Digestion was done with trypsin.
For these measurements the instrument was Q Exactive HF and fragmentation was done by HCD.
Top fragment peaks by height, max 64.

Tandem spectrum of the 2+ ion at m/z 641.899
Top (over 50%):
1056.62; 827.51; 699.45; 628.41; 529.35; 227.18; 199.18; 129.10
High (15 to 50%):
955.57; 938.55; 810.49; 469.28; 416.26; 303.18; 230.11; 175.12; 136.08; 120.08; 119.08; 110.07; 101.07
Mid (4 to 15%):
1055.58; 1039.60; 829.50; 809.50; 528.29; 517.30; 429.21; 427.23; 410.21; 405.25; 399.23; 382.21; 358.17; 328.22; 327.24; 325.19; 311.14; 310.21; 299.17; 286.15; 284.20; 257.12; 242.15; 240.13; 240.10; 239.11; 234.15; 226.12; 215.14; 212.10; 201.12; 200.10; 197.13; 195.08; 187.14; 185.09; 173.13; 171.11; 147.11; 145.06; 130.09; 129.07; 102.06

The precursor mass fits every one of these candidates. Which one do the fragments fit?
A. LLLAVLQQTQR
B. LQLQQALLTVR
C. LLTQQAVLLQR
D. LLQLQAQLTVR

It's C: LLTQQAVLLQR. Matches among the b and y ions: 4 for A, 2 for B, 11 for C and 3 for D.

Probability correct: 99%
Explained peaks:
175.12: y1
303.18: y2
416.26: y3
529.35: y4
628.41: y5
699.45: y6
827.51: y7
955.57: y8
1056.62: y9
227.18: b2
328.22: b3
286.15: y2-NH3
399.23: y3-NH3
810.49: y7-NH3
938.55: y8-NH3
310.21: b3-H2O
199.18: a2
171.11: int. AV
187.14: int. LT-CO
197.13: int. LT-H2O
200.10: int. QA
212.10: int. TQ-H2O
215.14: int. LT
230.11: int. TQ
242.15: int. LQ
257.12: int. QQ
284.20: int. AVL
299.17: int. QAV
358.17: int. TQQ
427.23: int. QQAV
429.21: int. TQQA
101.07: imm(Q)